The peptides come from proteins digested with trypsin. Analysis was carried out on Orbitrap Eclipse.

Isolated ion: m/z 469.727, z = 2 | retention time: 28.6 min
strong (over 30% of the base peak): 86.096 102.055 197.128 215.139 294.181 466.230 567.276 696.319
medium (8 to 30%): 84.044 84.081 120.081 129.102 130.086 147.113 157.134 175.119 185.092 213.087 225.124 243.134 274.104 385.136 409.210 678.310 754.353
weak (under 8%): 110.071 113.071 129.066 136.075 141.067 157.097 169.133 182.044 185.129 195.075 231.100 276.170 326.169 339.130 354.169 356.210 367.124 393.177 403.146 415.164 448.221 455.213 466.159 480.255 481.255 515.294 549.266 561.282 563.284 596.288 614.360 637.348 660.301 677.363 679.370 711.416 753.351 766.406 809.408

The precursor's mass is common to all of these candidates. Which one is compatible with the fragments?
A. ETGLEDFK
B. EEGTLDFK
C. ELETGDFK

C.

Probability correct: 99%
Peak labels:
immonium E-H2O	84.044
immonium K-NH3	84.081
immonium L/I	86.096
a1	102.055
immonium F	120.081
y1-H2O	129.102
y1-NH3	130.086
y1	147.113
int(ET-H2O)	213.087
a2	215.139
b2-H2O	225.124
int(ET)	231.100
b2	243.134
int(TGD)	274.104
y2-H2O	276.170
y2	294.181
b3-H2O	354.169
int(ETGD)	403.146
y3	409.210
y4-H2O	448.221
b4-H2O	455.213
y4	466.230
y5-H2O	549.266
y5	567.276
y6-H2O	678.310
y6	696.319
y7	809.408